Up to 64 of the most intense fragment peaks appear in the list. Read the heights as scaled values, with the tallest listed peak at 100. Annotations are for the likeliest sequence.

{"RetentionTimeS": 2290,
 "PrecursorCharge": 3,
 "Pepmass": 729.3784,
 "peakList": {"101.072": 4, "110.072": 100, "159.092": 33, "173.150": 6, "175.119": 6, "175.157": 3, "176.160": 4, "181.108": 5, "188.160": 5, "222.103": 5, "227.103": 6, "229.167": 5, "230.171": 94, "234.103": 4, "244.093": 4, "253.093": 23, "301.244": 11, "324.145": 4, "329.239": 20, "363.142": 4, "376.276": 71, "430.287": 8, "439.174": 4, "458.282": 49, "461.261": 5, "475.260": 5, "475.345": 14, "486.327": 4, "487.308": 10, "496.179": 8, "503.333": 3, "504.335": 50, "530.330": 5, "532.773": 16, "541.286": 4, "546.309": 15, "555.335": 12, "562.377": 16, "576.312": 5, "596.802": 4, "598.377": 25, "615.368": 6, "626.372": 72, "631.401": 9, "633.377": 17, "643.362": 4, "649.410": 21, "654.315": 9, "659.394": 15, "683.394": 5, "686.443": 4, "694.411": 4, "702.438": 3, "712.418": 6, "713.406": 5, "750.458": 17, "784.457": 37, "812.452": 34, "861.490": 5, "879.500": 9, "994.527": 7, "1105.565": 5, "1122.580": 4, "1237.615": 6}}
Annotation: Q immonium 101.072; H immonium 110.072; W immonium 159.092; internal EP 227.103; cleaved tag 230.171; internal DQ 244.093; internal HD 253.093; a1+ 301.244; internal WH 324.145; b1+ 329.239; y1+ 376.276; a2+ 430.287; internal WHD 439.174; b2+ 458.282; b6++ 475.260; y2+ 475.345; internal HDQD 496.179; b7++ 532.773; b3+ 555.335; y3+ 562.377; b8++ 596.802; a4+ 598.377; b4+ 626.372; y4-H2O+ 631.401; y4+ 649.410; b9++ 654.315; y5+ 750.458; a5+ 784.457; b5+ 812.452; y6-H2O+ 861.490; y6+ 879.500; y7+ 994.527; y8-NH3+ 1105.565; y8+ 1122.580; y9+ 1237.615
Potential peptides:
  [TMT6plex]-VEPAWHDQDETSSVK[TMT6plex]	99%
Modifications: a TMT 6/10/11-plex tag on the N-terminus and a TMT 6/10/11-plex tag on K15; Formula: C90[13C]8H150N22[15N]2O32; Calculated monoisotopic mass: 2185.1057 Da; Precursor mass error: +3.5 ppm; Intensity explained: 78%; Bond coverage: 14 of 14; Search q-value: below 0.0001; Species: Mus musculus; Observed mass: 2185.113 Da; Order taken from the database: none

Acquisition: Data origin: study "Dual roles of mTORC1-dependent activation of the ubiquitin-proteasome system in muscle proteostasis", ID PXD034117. The sample was prepared from Mus musculus. The sample: material: skeletal muscle. Enzyme: trypsin. The experiment used Q Exactive HF as its mass spectrometer.